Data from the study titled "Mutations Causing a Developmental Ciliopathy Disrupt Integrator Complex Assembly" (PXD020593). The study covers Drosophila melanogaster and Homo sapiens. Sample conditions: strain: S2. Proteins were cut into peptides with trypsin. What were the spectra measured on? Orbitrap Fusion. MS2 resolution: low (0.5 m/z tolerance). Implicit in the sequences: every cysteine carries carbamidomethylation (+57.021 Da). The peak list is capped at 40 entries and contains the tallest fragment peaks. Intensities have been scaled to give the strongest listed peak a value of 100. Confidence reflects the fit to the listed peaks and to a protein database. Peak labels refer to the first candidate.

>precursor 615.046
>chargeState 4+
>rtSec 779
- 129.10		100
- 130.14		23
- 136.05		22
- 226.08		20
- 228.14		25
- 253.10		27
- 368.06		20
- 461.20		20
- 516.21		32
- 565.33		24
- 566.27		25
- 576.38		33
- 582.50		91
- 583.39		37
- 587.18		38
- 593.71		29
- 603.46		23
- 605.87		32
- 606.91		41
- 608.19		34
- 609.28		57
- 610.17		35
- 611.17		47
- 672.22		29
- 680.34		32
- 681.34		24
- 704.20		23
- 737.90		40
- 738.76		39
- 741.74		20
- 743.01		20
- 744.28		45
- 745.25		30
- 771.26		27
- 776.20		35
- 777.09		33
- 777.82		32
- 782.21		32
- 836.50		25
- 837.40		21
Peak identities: 680.34 is y12 2+ | 672.22 is y18 3+ | 782.21 is y21 3+ | 228.14 is b2 | 609.28 is b17 3+
Call: INTDLEVANKAESTHSNNSEQR
ID confidence: 0.90
Intensity explained: 13% | Cleavages seen: 5 of 21 | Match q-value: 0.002 | Neutral mass: 2456.155 Da | Residues the ladder does not order: T3-D4, L5-K10, A11-N17, N18-R22